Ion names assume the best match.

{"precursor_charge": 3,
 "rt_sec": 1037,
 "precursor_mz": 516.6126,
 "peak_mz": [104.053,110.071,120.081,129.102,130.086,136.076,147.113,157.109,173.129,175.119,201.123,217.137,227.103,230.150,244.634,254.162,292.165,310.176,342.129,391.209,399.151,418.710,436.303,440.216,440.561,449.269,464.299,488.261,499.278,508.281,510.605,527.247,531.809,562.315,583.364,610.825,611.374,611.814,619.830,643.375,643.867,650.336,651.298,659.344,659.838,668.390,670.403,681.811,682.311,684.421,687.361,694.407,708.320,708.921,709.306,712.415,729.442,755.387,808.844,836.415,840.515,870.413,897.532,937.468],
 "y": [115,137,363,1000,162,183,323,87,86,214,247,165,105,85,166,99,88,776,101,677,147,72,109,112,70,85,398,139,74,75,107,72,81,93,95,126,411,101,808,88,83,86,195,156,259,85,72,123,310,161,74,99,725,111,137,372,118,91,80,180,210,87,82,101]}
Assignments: {"y1 +K": 147.113, "y2 +Y": 310.176, "y5 +PED": 651.298, "y6 +G": 708.320, "y7 +K": 836.415, "y7++": 418.710, "y8 +T": 937.468, "b2 +RP": 254.162, "b4 +PI": 464.299, "b6 +FT": 712.415, "b7 +K": 840.515, "b8 +G": 897.532, "b8++": 449.269, "b10++ +PE": 562.315, "b11++ +D": 619.830, "y1-H2O": 129.102, "y1-NH3": 130.086, "y2-H2O": 292.165, "y12-H2O++": 687.361, "b6-H2O": 694.407, "b11-H2O++": 610.825, "a4": 436.303, "a6": 684.421, "precursor-H2O+++": 510.605, "int(PE)": 227.103, "int(TK)": 230.150, "int(PED)": 342.129, "int(GPED)": 399.151, "imm. F": 120.081, "imm. Y": 136.076}
Assignment: RPPIFTKGPEDYK (confident, 99%)
Modifications: none
Error: +1.0 ppm
Explained intensity: 60%
Cleavages seen: 9 of 12
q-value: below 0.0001
Protein: Glycosyl hydrolase family 109 protein 1 (Amuc_0017, B2UL75)
Taxon: Akkermansia muciniphila
Order not shown by the fragments: R1-P2, P3-I4, P9-E10
Probable co-eluting peptide: RYAPPIPEEHDSYCVKR, 4+, precursor 515.76. Ions: y1 175.119, b3 391.209, b4 488.261, y6 755.387, y7 870.413

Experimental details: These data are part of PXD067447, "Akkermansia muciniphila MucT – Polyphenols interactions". Source species: Akkermansia muciniphila ATCC BAA-835. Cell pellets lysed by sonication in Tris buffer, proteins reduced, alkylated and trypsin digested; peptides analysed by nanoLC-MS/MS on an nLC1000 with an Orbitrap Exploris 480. Recorded for this sample: strain: MucT (ATCC BAA-835); material: cells; medium: basal medium; treatment: vehicle control; time: 12 h. Proteolytic enzyme: trypsin. Run on Orbitrap Exploris 480, fragmented with HCD.